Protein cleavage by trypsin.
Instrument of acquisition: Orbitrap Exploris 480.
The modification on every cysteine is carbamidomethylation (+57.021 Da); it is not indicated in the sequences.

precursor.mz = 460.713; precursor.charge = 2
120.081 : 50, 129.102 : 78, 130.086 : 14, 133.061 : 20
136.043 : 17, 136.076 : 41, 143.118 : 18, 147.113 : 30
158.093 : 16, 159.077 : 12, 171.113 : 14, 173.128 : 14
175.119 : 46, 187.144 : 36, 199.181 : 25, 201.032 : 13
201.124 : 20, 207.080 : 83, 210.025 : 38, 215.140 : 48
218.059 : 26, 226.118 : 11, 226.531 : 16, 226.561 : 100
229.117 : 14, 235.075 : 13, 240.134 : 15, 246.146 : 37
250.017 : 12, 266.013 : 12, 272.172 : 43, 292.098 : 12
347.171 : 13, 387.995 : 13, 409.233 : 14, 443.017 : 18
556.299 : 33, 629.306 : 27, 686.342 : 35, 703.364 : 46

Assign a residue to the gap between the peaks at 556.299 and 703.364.
That is a gap of 147.065, so it matches phenylalanine (F) (residue mass 147.068).

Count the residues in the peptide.
Number of residues: 7.

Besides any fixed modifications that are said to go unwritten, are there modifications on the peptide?
No.

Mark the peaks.
m/z 175.119: y1 +R
m/z 272.172: y2 +P
m/z 409.233: y3 +H
m/z 556.299: y4 +F
m/z 703.364: y5 +F
m/z 218.059: b2 +GC
m/z 158.093: y1-17
m/z 686.342: y5-17
m/z 120.081: Imm-F

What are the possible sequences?
GCFFHPR
Chance of being right: 99%

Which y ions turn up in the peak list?
y1, y2, y3, y4 and y5.

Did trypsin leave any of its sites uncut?
No, none.

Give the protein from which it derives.
Dipeptide ABC transporter ATP-binding protein (CBS1_06670, A0ABX5QSE5), residues 292 to 298.

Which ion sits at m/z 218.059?
The peak at m/z 218.059 is the ion b2, which here means the first 2 residues (GC), charge 1+.